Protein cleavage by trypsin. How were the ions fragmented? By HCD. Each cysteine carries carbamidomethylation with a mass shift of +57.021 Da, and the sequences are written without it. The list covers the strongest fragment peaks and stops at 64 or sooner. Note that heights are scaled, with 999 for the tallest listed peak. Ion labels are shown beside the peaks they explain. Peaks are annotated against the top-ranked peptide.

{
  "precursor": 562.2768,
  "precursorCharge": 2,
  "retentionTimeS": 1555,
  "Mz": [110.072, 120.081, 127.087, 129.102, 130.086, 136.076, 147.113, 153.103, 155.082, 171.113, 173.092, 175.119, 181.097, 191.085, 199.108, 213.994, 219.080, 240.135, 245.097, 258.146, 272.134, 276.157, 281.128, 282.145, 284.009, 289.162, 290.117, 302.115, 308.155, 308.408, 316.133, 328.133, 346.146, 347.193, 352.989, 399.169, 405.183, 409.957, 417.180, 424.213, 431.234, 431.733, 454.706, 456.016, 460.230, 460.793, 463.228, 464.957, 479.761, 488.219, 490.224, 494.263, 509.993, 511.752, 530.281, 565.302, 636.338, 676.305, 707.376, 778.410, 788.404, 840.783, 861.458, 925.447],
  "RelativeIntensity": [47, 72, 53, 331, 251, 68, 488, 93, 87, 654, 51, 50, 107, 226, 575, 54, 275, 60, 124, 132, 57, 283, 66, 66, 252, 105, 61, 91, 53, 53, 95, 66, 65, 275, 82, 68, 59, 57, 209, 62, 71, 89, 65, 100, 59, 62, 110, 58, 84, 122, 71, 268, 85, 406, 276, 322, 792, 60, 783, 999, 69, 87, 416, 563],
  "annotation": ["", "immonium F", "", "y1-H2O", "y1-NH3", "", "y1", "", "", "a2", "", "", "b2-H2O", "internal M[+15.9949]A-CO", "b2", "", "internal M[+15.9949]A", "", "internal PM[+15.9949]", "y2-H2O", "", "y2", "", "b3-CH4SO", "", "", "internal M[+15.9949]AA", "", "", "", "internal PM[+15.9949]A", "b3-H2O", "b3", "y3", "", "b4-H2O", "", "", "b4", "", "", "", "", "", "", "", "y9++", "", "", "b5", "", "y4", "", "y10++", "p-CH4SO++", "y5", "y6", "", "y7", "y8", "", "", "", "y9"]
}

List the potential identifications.
TPM[+15.9949]AAAAFAEK, probability 99%

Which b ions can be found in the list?
b2, b3, b4 and b5.

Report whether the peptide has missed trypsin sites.
Zero missed sites.

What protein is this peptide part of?
PRELI domain containing protein 3B (PRELID3B, Q9Y3B1), residues 184 to 194.

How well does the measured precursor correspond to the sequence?
The m/z calculates to 562.2762, so the error is +1.0 ppm.